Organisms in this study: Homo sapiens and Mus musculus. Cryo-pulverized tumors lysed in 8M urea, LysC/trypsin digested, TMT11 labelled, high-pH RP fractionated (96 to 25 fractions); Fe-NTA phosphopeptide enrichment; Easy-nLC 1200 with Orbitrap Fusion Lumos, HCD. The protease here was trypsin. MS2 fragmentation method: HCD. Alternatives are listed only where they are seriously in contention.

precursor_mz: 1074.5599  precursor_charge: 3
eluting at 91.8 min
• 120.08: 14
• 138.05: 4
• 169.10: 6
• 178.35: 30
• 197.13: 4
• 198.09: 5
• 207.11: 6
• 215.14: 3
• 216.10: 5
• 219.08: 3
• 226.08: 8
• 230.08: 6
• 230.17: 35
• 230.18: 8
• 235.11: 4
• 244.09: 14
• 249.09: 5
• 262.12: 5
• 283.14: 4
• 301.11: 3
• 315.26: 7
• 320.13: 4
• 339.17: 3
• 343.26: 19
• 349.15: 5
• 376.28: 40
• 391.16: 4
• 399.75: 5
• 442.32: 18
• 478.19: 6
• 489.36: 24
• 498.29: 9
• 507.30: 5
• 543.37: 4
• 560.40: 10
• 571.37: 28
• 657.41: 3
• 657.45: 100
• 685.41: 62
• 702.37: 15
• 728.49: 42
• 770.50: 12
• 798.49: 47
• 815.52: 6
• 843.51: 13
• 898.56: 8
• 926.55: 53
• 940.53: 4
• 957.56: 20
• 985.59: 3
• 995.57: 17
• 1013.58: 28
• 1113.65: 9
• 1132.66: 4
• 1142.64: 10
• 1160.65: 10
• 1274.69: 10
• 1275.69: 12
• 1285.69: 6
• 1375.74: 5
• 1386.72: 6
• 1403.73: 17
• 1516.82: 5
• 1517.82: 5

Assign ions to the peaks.
376.28 (y1 +K[TMT6plex]), 489.36 (y2 +L), 560.40 (y3 +A), 657.45 (y4 +P), 728.49 (y5 +A), 843.51 (y6 +D), 957.56 (y7 +N), 1113.65 (y9 +GV), 1285.69 (y11 +GD), 343.26 (b1 +[TMT6plex]-I), 442.32 (b2 +V), 571.37 (b3 +E), 685.41 (b4 +N), 798.49 (b5 +L), 926.55 (b6 +Q), 1013.58 (b7 +S), 1160.65 (b8 +F), 1274.69 (b9 +N), 1403.73 (b10 +E), 1516.82 (b11 +I), 940.53 (y7-NH3), 995.57 (b7-H2O), 1142.64 (b8-H2O), 315.26 (a1), 543.37 (a3), 657.41 (a4), 770.50 (a5), 898.56 (a6), 985.59 (a7), 1132.66 (a8), 1375.74 (a10), 169.10 (AP internal), 197.13 (IT-H2O internal), 198.09 (QS-H2O internal), 207.11 (SF-CO internal), 215.14 (IT internal), 216.10 (QS internal), 219.08 (AM[Oxidation] internal), 226.08 (EN-H2O internal), 230.08 (ND internal), 235.11 (SF internal), 244.09 (EN internal), 249.09 (M[Oxidation]T internal), 262.12 (FN internal), 301.11 (NDA internal), 320.13 (TAM[Oxidation] internal), 349.15 (SFN internal), 391.16 (FNE internal), 478.19 (SFNE internal), 120.08 (F immonium), 230.17 (whole tag), 1275.69 (b9 isotope), 1517.82 (b11 isotope)

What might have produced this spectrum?
[TMT6plex]-IVENLQSFNEITAM[Oxidation]TGDGVNDAPALK[TMT6plex] (confident, 99%)

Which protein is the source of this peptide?
Sarcoplasmic/endoplasmic reticulum calcium ATPase 3 (ATP2A3, Q93084, Homo sapiens), residues 687 to 712; it is shared, with other genes numbering 1.

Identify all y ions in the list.
y1, y2, y3, y4, y5, y6, y7, y9 and y11.

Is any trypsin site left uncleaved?
There are none.